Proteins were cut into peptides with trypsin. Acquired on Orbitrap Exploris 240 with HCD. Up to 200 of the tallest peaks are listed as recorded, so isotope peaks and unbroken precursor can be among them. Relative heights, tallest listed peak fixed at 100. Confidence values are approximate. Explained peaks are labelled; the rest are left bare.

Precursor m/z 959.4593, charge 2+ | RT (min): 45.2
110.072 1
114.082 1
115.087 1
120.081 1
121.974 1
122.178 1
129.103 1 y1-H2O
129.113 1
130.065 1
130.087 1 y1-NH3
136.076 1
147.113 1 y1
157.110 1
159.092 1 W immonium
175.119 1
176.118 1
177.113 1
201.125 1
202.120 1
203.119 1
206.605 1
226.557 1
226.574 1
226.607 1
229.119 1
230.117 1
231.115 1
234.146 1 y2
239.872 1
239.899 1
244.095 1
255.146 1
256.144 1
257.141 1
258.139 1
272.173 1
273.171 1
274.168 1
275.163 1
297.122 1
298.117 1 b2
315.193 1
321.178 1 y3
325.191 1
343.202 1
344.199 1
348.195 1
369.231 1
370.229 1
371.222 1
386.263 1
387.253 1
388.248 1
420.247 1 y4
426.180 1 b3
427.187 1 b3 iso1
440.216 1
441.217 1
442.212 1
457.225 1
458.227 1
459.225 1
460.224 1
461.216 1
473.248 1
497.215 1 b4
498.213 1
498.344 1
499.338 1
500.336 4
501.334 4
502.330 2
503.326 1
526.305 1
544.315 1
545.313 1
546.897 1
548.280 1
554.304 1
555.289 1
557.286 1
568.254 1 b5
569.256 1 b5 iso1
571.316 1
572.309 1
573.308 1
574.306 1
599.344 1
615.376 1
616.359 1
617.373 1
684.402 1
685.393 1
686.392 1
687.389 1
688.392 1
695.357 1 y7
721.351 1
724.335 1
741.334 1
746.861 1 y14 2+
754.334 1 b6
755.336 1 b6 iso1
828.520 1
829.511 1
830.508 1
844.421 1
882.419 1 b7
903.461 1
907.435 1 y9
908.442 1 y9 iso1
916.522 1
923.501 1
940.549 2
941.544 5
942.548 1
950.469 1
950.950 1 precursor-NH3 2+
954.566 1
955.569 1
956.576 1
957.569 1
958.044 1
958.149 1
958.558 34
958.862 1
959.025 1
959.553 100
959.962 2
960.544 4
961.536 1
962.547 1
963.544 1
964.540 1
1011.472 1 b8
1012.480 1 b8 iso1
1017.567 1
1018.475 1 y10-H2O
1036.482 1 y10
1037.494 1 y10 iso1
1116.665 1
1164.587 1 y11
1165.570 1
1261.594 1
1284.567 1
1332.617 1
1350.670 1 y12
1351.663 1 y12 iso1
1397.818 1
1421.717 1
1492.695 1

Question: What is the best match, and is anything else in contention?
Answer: {"[-17.0265]-QWQAAWKEPDSSTVSSK": "99%"}

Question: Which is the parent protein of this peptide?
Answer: Light-harvesting complex-like protein 3 isotype 2, chloroplastic (LIL3.2, Q6NKS4), residues 241 to 257; number of other genes with the same peptide: 1.